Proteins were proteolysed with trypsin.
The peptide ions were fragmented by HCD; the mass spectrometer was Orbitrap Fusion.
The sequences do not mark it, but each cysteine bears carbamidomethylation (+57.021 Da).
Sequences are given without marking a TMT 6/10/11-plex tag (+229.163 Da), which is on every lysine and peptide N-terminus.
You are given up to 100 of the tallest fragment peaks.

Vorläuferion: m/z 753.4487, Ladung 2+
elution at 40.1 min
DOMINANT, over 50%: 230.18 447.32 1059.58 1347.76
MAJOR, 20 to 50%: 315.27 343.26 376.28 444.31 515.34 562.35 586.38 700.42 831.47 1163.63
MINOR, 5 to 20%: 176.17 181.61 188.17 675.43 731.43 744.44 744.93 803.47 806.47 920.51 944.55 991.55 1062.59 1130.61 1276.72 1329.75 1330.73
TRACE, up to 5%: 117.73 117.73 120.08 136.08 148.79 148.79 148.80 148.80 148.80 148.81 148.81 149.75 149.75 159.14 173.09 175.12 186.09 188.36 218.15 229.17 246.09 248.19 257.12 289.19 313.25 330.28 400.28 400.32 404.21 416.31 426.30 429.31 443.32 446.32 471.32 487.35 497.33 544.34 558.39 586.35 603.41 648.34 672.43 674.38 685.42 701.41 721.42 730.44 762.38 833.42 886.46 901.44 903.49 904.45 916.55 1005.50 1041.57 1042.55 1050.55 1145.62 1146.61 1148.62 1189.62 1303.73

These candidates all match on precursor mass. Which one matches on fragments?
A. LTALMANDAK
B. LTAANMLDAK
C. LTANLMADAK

Answer: B

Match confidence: 99%
Explained peaks: y1 376.28, y2 447.32, y3 562.35, y4 675.43, y5 806.47, y6 920.51, y7 991.55, y8 1062.59, y9 1163.63, b1 343.26, b2 444.31, b3 515.34, b4 586.38, b5 700.42, b6 831.47, b7 944.55, b8 1059.58, b9 1130.61, y2-H2O 429.31, y3-H2O 544.34, y6-NH3 903.49, y9-H2O 1145.62, y9-NH3 1146.61, b2-H2O 426.30, b3-H2O 497.33, b8-H2O 1041.57, b8-NH3 1042.55, a1 315.27, a2 416.31, a3 487.35, a4 558.39, a5 672.43, a6 803.47, a7 916.55, precursor-H2O++ 744.44, precursor-NH3++ 744.93, int TA 173.09, int AN 186.09, int NM 246.09